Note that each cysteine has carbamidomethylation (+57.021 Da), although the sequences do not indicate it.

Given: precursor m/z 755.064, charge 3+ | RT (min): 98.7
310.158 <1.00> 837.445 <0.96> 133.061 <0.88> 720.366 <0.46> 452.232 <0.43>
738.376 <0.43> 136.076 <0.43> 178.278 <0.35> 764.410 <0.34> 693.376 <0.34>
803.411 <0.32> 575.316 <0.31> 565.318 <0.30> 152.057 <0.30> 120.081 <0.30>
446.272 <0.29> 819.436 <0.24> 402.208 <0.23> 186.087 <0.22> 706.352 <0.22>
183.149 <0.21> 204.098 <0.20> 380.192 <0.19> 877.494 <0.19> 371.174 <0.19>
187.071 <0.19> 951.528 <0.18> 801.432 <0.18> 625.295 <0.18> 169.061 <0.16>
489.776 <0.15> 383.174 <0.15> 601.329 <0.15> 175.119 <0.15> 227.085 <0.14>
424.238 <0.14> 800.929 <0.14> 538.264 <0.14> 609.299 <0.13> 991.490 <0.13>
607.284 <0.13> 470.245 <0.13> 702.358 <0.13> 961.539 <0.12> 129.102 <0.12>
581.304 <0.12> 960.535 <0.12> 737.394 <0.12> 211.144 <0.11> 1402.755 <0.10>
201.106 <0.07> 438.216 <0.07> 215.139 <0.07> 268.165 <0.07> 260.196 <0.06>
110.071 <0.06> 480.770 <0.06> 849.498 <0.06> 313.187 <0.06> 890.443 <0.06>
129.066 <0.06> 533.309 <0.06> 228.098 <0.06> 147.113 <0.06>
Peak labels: 133.061: y1 +N | 204.098: y2 +A | 380.192: b3 +ELH | 538.264: b5 +GT | 625.295: b6 +S | 738.376: b7 +I | 837.445: b8 +V | 800.929: b13++ | 186.087: y2-H2O | 187.071: y2-NH3 | 607.284: b6-H2O | 720.366: b7-H2O | 819.436: b8-H2O | 215.139: a2 | 313.187: internal LQA | 565.318: internal PK(bio)L | 693.376: internal PK(bio)LQ | 764.410: internal PK(bio)LQA | 877.494: internal PK(bio)LQAI | 110.071: imm H | 801.432: b13++ isotope
Best match: ELHGTSIVPK(bio)LQAITASSAN [low, 40%]; alternatively none of these [low, 60%]
Neutral mass: 2262.170 Da

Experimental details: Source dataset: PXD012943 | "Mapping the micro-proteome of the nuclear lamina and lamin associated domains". The sample was obtained from Mus musculus. The peptides come from proteins digested with trypsin. Spectra were acquired by HCD fragmentation; the instrument was LTQ Orbitrap.